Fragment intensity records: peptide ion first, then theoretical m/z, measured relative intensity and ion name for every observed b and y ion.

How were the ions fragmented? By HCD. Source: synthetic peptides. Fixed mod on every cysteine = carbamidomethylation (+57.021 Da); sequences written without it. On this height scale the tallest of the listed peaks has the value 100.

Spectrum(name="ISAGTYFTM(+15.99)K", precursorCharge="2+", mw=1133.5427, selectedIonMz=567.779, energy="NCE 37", mzs=[147.113, 201.123, 294.148, 353.167, 395.196, 542.264, 705.328, 806.375, 863.397, 934.434, 1021.466], intensities=[24, 90, 68, 5, 100, 70, 41, 19, 45, 40, 57], label=["y1+", "b2+", "y2+", "y5++", "y3+", "y4+", "y5+", "y6+", "y7+", "y8+", "y9+"])

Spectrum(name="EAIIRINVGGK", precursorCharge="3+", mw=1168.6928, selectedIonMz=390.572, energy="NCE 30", mzs=[147.113, 201.087, 204.134, 261.156, 360.224, 372.230, 428.772, 474.267, 485.314, 520.832, 587.351, 743.452, 856.536], intensities=[21, 4, 18, 33, 12, 63, 100, 6, 39, 8, 6, 1, 1], label=["y1+", "b2+", "y2+", "y3+", "y4+", "y7++", "y8++", "y5+", "y9++", "y10++", "y6+", "y7+", "y8+"])

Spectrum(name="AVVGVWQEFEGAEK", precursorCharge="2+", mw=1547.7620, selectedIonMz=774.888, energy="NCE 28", mzs=[147.113, 171.113, 270.181, 276.155, 327.203, 347.193, 404.214, 426.271, 533.257, 562.256, 611.791, 612.350, 680.325, 689.836, 739.370, 740.409, 809.368, 869.452, 937.426, 1123.505, 1202.584, 1222.574, 1279.595, 1378.664], intensities=[7, 48, 13, 7, 66, 3, 17, 21, 10, 17, 1, 7, 18, 30, 3, 3, 29, 2, 37, 100, 2, 9, 53, 17], label=["y1+", "b2+", "b3+", "y2+", "b4+", "y3+", "y4+", "b5+", "y5+", "y9++", "y10++", "b6+", "y6+", "y12++", "y13++", "b7+", "y7+", "b8+", "y8+", "y9+", "b11+", "y10+", "y11+", "y12+"])

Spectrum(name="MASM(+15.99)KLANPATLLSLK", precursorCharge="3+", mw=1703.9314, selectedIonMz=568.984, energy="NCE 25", mzs=[147.113, 203.085, 260.197, 347.229, 375.188, 421.771, 432.209, 460.313, 478.792, 480.736, 516.254, 566.778, 573.397, 634.900, 674.445, 678.331, 708.418, 745.482, 749.368, 751.934, 787.453, 842.535, 863.411, 956.578, 1027.615, 1140.699], intensities=[3, 28, 2, 5, 3, 80, 8, 8, 9, 12, 10, 2, 12, 5, 65, 3, 6, 12, 18, 100, 78, 67, 28, 10, 9, 3], label=["y1+", "b2+", "y2+", "y3+", "b7++", "y8++", "b8++", "y4+", "y9++", "b9++", "b10++", "b11++", "y5+", "y12++", "y6+", "b6+", "y13++", "y7+", "b7+", "y14++", "y15++", "y8+", "b8+", "y9+", "y10+", "y11+"])

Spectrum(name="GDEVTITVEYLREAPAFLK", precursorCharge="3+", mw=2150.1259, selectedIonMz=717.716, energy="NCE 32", mzs=[147.113, 173.056, 204.136, 260.197, 302.098, 401.167, 407.265, 502.214, 575.355, 604.345, 646.392, 668.867, 718.401, 768.925, 775.435, 825.467, 875.991, 925.525, 990.046], intensities=[12, 24, 3, 10, 44, 7, 4, 7, 8, 5, 2, 6, 39, 58, 2, 40, 100, 19, 3], label=["y1+", "b2+", "y3++", "y2+", "b3+", "b4+", "y3+", "b5+", "y5+", "y10++", "y6+", "y11++", "y12++", "y13++", "y7+", "y14++", "y15++", "y16++", "y17++"])

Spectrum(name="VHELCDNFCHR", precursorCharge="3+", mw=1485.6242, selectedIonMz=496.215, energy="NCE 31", mzs=[156.593, 175.119, 236.608, 237.135, 310.142, 312.178, 366.177, 367.164, 472.209, 479.261, 504.692, 561.234, 619.277, 625.756, 639.292, 694.285, 733.320, 754.319, 848.347, 868.362, 1008.377, 1121.462], intensities=[2, 17, 4, 100, 9, 25, 19, 5, 49, 8, 16, 10, 22, 14, 5, 9, 12, 7, 11, 7, 15, 3], label=["y2++", "y1+", "y3++", "b2+", "y4++", "y2+", "b3+", "y5++", "y3+", "b4+", "y7++", "y8++", "y4+", "y9++", "b5+", "y10++", "y5+", "b6+", "y6+", "b7+", "y7+", "y8+"])

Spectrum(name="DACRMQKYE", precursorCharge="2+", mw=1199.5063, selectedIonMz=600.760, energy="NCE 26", mzs=[148.060, 187.071, 311.124, 347.102, 439.219, 445.702, 503.203, 507.728, 527.234, 567.277, 634.244, 698.318, 762.302, 854.419, 890.397, 1014.450, 1053.460], intensities=[16, 5, 39, 1, 14, 11, 4, 7, 100, 2, 6, 2, 34, 2, 45, 3, 2], label=["y1+", "b2+", "y2+", "b3+", "y3+", "b7++", "b4+", "y7++", "b8++", "y4+", "b5+", "y5+", "b6+", "y6+", "b7+", "y7+", "b8+"])

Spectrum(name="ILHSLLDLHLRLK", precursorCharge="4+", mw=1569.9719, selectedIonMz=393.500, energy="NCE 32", mzs=[147.113, 227.175, 260.197, 333.724, 364.234, 390.266, 416.298, 447.780, 448.942, 451.266, 486.637, 504.322, 529.382, 560.864, 564.350, 604.380, 666.441, 779.525, 792.461, 894.552, 1007.636], intensities=[36, 14, 24, 80, 15, 76, 30, 25, 45, 16, 11, 31, 100, 13, 12, 72, 66, 20, 8, 26, 25], label=["y1+", "b2+", "y2+", "y5++", "b3+", "y6++", "y3+", "y7++", "y11+++", "b4+", "y12+++", "y8++", "y4+", "y9++", "b5+", "y10++", "y5+", "y6+", "b7+", "y7+", "y8+"])

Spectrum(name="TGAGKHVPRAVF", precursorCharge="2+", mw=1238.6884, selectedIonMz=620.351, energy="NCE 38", mzs=[159.076, 166.086, 230.114, 265.155, 287.135, 413.240, 415.230, 452.759, 477.288, 488.278, 492.293, 505.798, 537.812, 541.317, 552.289, 569.828, 589.346, 651.357, 688.414, 825.473, 953.568, 1010.589, 1081.626, 1138.648], intensities=[21, 5, 9, 1, 8, 17, 9, 6, 3, 9, 4, 5, 7, 8, 3, 8, 100, 15, 53, 96, 7, 11, 3, 2], label=["b2+", "y1+", "b3+", "y2+", "b4+", "y7++", "b5+", "b9++", "y8++", "b10++", "y4+", "y9++", "b11++", "y10++", "b6+", "y11++", "y5+", "b7+", "y6+", "y7+", "y8+", "y9+", "y10+", "y11+"])